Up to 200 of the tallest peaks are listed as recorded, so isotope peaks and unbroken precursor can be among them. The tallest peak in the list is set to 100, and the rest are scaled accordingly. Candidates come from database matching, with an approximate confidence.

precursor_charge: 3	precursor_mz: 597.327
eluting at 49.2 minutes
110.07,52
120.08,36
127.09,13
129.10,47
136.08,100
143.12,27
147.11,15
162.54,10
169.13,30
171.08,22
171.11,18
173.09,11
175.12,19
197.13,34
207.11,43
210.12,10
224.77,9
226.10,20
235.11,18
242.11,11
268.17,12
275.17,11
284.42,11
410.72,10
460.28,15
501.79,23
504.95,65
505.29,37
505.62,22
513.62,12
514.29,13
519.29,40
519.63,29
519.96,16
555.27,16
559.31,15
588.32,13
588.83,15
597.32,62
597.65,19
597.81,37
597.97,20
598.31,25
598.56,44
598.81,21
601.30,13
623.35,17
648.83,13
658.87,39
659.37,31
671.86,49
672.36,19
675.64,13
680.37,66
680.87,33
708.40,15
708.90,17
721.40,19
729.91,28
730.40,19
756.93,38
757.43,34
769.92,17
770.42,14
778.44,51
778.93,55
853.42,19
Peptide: no confident match
Measured neutral mass: 1788.959 Da

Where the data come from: The study's record names Anolis carolinensis and Pogona vitticeps. Experimental condition: material: back skin. Proteins were subjected to digestion with trypsin. These are HCD spectra acquired on Orbitrap Exploris 480.